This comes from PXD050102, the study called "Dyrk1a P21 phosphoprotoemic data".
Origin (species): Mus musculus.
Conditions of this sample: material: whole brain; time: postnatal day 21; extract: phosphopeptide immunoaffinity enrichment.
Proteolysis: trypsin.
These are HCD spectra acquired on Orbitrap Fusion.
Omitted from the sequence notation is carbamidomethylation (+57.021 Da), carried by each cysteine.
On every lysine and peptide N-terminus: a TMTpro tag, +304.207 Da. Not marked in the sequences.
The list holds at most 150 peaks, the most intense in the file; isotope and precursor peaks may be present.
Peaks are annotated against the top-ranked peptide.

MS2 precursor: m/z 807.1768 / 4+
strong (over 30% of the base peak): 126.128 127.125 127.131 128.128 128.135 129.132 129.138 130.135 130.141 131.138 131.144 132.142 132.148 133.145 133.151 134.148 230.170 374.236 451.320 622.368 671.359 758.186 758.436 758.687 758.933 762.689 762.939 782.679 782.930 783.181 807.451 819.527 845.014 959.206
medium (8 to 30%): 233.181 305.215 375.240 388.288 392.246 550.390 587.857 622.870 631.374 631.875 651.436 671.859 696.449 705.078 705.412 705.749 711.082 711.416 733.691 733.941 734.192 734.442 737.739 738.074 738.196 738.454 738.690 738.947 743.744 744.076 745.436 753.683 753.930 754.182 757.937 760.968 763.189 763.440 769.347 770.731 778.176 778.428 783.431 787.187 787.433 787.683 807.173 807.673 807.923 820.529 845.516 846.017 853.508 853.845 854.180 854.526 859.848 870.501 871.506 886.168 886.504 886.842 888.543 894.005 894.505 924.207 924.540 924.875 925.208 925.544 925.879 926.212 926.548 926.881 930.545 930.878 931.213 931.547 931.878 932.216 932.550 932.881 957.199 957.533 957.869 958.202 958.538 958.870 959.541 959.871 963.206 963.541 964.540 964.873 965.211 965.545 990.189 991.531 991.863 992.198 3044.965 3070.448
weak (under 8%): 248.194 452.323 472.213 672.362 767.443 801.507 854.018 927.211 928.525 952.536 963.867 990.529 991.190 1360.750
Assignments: reporter ion (128.14); reporter ion (130.14); reporter ion (127.13); reporter ion (127.13); reporter ion (132.15); reporter ion (129.14); reporter ion (126.13); reporter ion (129.13); reporter ion (133.15); reporter ion (133.15); y_5 (819.53); reporter ion (134.15); reporter ion (131.14); reporter ion (131.14); reporter ion (130.14); reporter ion (132.14); reporter ion (128.13); precursor-H3PO4^4 13C (782.93); precursor-H3PO4^4 13C2 (783.18); y_1 (451.32); precursor-H3PO4^4 (782.68); y_11-H3PO4^2 (845.01); y_5 13C (820.53); y_11-H3PO4^2 13C (845.52); cleaved tag (305.22); y_3 (651.44); precursor-H3PO4^4 13C3 (783.43); y_2 (550.39); y_11-H3PO4^2 13C2 (846.02); y_11^2 (894.01); precursor^4 (807.17); y_11^2 13C (894.51); y_6-H3PO4 (888.54); b_6-H3PO4^2 (587.86); y_9-H3PO4^2 (760.97); y_8^2 (745.44); b_4 (769.35); y_8-H3PO4^2 (696.45); b_1 (472.21); y_1 13C (452.32)
Candidate peptides:
1) S[Phospho]PAEAKS[Phospho]PAEAKS[Phospho]PATVK	very strong
Modifications: phosphorylation on S1, phosphorylation on S7 and phosphorylation on S13
Error: +4.3 ppm
Matched intensity: 49%
Protein: Neurofilament heavy polypeptide (Nefh, P19246)
Position in protein: 625-642
Neutral mass: 3224.678 Da
Order not shown by the fragments: P2-E4, A5-S7, P8-E10, A11-S13, P14-A15